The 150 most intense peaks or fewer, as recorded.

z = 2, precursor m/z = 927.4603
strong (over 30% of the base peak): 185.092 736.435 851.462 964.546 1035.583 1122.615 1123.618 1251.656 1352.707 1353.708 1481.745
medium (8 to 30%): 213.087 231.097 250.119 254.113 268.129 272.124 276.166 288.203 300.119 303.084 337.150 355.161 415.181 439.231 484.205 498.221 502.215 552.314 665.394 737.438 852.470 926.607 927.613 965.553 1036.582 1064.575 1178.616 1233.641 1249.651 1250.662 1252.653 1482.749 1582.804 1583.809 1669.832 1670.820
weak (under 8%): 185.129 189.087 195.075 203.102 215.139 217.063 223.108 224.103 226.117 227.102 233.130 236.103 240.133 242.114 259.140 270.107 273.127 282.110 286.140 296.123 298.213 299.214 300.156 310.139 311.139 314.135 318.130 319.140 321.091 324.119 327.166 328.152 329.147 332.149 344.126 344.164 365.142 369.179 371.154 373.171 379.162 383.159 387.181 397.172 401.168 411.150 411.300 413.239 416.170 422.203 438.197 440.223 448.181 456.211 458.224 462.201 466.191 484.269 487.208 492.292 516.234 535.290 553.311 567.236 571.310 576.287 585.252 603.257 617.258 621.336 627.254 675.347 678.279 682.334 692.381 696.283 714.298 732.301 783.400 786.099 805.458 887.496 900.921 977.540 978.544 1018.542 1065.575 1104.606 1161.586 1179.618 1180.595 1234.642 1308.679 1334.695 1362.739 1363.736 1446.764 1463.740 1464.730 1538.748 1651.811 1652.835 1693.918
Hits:
1) SPSTETESALDALLYTR	confident, 99%
Formula: C79H128N20O31
Theoretical neutral mass: 1852.9054 Da
Mass error: +0.3 ppm
Bonds covered: 14 of 16
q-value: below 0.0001
Species: Leishmania mexicana
Measured neutral mass: 1852.906 Da
Stretches of unproven order: S1-P2, T16-R17
Peak identities: 185.092 b2+, 185.129 AL internal, 189.087 ST internal, 203.102 TE-CO internal, 213.087 TE-H2O internal, 231.097 TE internal, 254.113 b3-H2O+, 259.140 y2-NH3+, 268.129 PST-H2O internal, 272.124 b3+, 273.127 b3+ isotope, 276.166 y2+, 286.140 PST internal, 298.213 ALL internal, 300.119 STE-H2O internal, 300.156 ALD internal, 318.130 STE internal, 355.161 b4-H2O+, 373.171 b4+, 413.239 LDAL internal, 415.181 PSTE internal, 422.203 y3-NH3+, 439.231 y3+, 484.205 b5-H2O+, 502.215 b5+, 535.290 y4-NH3+, 552.314 y4+, 585.252 b6-H2O+, 603.257 b6+, 665.394 y5+, 714.298 b7-H2O+, 732.301 b7+, 736.435 y6+, 737.438 y6+ isotope, 851.462 y7+, 852.470 y7+ isotope, 964.546 y8+, 965.553 y8+ isotope, 1035.583 y9+, 1036.582 y9+ isotope, 1104.606 y10-H2O+, 1122.615 y10+, 1123.618 y10+ isotope, 1233.641 y11-H2O+, 1234.642 y11-H2O+ isotope, 1251.656 y11+, 1252.653 y11+ isotope, 1334.695 y12-H2O+, 1352.707 y12+, 1353.708 y12+ isotope, 1463.740 y13-H2O+, 1481.745 y13+, 1482.749 y13+ isotope, 1582.804 y14+, 1583.809 y14+ isotope, 1651.811 y15-H2O+, 1669.832 y15+

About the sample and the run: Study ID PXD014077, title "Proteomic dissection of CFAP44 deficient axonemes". Sample origin: Leishmania mexicana MHOM/GT/2001/U1103. The sample was digested using trypsin. Spectra were acquired by HCD fragmentation; the instrument was Q Exactive.